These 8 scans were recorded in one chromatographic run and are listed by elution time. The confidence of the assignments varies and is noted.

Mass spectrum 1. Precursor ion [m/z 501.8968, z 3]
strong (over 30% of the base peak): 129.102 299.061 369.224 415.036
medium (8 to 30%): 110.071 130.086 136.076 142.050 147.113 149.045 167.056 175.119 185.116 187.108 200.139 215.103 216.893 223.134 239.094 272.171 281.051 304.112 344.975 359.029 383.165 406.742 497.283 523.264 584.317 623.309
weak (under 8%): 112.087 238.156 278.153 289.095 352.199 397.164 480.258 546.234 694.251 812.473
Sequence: VDAKPEVQSQPPR with an iron(III) ion in place of three protons (+52.911 Da) (unlocalised)
Estimated confidence: 90%
Other contenders: none
Precursor neutral mass: 1502.669 Da
Matched peaks:
R-NH3 immonium 112.087
y1 175.119
y3^2+ 185.116
a2 187.108
b2 215.103
y2 272.171
y3-NH3 352.199
y3 369.224
y4-NH3 480.258
y4 497.283
y5 584.317

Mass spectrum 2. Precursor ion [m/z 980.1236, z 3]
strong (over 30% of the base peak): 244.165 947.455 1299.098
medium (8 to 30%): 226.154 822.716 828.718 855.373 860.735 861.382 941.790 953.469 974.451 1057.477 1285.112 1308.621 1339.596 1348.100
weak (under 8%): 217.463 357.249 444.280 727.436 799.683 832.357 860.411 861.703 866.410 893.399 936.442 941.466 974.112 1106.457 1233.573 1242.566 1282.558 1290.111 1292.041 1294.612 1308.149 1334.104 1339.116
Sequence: RS[Phospho]VSHGSNHAQNAEEQRNEPSVSIPK
Estimated confidence: 25%
Other contenders: RSVS[Phospho]HGSNHAQNAEEQRNEPSVSIPK - 15%; RSVSHGS[Phospho]NHAQNAEEQRNEPSVSIPK - 15%; another sequence or form - 45%
Precursor neutral mass: 2937.349 Da
Matched peaks (first sequence):
y2-H2O 226.154
y2 244.165
y3 357.249
y4 444.280
y7 727.436
prec-H3PO4^3+ 947.455
prec-H2O^3+ 974.112
prec-NH3^3+ 974.451
b19-H3PO4^2+ 1057.477
b19^2+ 1106.457
b23-H3PO4^2+ 1242.566
b23-H2O^2+ 1282.558
b24-H3PO4^2+ 1299.098
y24^2+ 1308.149
b24-H2O^2+ 1339.116
b24-NH3^2+ 1339.596
b24^2+ 1348.100

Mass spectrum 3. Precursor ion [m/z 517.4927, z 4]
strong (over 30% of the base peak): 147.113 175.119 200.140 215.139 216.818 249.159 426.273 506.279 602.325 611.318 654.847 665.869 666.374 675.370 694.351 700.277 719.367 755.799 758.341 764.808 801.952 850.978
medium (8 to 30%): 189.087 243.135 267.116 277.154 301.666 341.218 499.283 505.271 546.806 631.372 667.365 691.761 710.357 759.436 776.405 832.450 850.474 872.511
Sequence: unassigned
Precursor neutral mass: 2065.942 Da

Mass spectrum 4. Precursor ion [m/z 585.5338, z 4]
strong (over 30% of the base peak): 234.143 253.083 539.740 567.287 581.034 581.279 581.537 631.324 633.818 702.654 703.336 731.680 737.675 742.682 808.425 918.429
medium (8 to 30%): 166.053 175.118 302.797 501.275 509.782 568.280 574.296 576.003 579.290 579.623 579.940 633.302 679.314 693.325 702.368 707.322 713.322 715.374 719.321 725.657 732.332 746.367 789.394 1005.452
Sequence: IAQLEEQLDNETKERQAASK plus a calcium ion in place of two protons (+37.947 Da), site not determined
Estimated confidence: 40%
Other contenders: another sequence or form - 60%
Precursor neutral mass: 2338.106 Da
Matched peaks:
y2 234.143
y9-NH3^2+ 501.275
y9^2+ 509.782
y10^2+ 574.296
prec-H2O^4+ 581.034
prec-NH3^4+ 581.279
y11^2+ 631.324
b18^3+ 702.654
b19^3+ 731.680
y19^3+ 742.682
b15^2+ 918.429
y17-NH3^2+ 1005.452

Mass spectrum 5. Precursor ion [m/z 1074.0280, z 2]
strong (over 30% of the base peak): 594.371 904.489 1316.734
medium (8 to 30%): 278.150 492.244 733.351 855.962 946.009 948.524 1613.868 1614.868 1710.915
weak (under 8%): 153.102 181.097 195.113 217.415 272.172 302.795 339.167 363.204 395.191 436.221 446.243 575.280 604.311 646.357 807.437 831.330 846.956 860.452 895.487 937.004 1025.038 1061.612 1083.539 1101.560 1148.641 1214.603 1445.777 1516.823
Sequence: SAT[Phospho]PPPAEPASLPQEPPKPR
Estimated confidence: 85%
Other contenders: S[Phospho]ATPPPAEPASLPQEPPKPR - 15%
Precursor neutral mass: 2146.041 Da
Matched peaks (first sequence):
int. PP 195.113
y2 272.172
b4-H3PO4 339.167
int. PPPA 363.204
int. PPAE 395.191
b5-H3PO4 436.221
int. PPPAE 492.244
y5 594.371
b7-H3PO4 604.311
b8-H3PO4 733.351
y15^2+ 807.437
b8 831.330
y16-H2O^2+ 846.956
y16^2+ 855.962
y17-H2O^2+ 895.487
y17^2+ 904.489
y18-H3PO4^2+ 946.009
y8 948.524
prec-H3PO4^2+ 1025.038
y9 1061.612
b12-H3PO4 1101.560
y10 1148.641
y12 1316.734
y13 1445.777
y14 1516.823
y15 1613.868
y15 iso1 1614.868
y16 1710.915

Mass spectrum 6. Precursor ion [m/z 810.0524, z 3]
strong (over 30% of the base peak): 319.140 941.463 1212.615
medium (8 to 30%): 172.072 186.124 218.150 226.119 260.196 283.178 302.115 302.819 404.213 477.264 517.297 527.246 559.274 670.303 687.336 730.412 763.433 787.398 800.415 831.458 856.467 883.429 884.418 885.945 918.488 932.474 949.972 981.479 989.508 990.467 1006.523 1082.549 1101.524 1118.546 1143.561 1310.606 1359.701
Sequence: NGFIQSLKDDPS[Phospho]QSTNVLGEAK
Estimated confidence: 95%
Other contenders: none
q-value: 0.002
Precursor neutral mass: 2427.135 Da
Matched peaks:
b2 172.072
y2 218.150
b3-NH3 302.115
b3 319.140
y4 404.213
y5 517.297
y7 730.412
y8 831.458
y17-H3PO4^2+ 885.945
y9 918.488
y18-H3PO4^2+ 949.972
y19-H3PO4^2+ 1006.523
b10-NH3 1101.524
b10 1118.546
y12-H3PO4 1212.615
y12 1310.606

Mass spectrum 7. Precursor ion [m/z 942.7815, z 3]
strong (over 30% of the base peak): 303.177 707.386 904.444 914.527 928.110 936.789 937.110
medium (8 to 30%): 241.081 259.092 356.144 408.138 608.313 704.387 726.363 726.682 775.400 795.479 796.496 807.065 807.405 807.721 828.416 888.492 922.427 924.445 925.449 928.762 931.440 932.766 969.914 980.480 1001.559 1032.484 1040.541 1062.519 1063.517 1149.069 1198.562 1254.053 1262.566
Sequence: DYEIENQNPLASPTNTLLGSAKEQR, carrying a potassium ion in place of a proton (+37.956 Da) at an undetermined site
Estimated confidence: 40%
Other contenders: another sequence or form - 60%
Precursor neutral mass: 2825.323 Da
Matched peaks:
y2 303.177
b3 408.138
y7 775.400
y22^3+ 807.065
y22^3+ iso1 807.405
y8 888.492
prec-H2O^3+ 936.789
prec-NH3^3+ 937.110
y9 1001.559
b23-NH3^2+ 1254.053
b23^2+ 1262.566

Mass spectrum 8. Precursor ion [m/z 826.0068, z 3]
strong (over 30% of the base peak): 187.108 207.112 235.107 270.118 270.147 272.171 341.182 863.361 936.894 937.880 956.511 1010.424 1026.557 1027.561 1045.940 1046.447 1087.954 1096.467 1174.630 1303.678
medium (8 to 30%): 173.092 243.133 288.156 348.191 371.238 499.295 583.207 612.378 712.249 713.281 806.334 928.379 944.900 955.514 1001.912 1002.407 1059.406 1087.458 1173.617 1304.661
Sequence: SVTAFFNWLREAEDEES[Phospho]DHN
Estimated confidence: 90%
Other contenders: none
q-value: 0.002
Precursor neutral mass: 2474.999 Da
Matched peaks:
int. TA 173.092
b2 187.108
y2 270.118
b3-H2O 270.147
b3 288.156
b4-H2O 341.182
y5-H3PO4 583.207
y6-H3PO4 712.249
y13-H3PO4^2+ 806.334
y14-H3PO4^2+ 863.361
y15-H3PO4^2+ 936.894
y16-H3PO4^2+ 1010.424
y17-H3PO4^2+ 1045.940
b17^2+ 1046.447
y16^2+ 1059.406
y18-H3PO4^2+ 1096.467

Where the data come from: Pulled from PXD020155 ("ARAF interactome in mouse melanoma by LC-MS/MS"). Sample species: Mus musculus. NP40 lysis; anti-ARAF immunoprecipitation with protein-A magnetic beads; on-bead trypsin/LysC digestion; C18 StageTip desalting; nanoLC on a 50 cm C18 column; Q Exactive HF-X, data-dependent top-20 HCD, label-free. Sample details: strain: NRAS-mutated mouse melanoma cells; material: cultured melanoma cells; medium: HAM F-12 with 10% fetal bovine serum; extract: anti-ARAF immunoprecipitation, on-bead tryptic digest. The digest was prepared with trypsin. Fragment spectra were generated by HCD and measured on Q Exactive HF-X.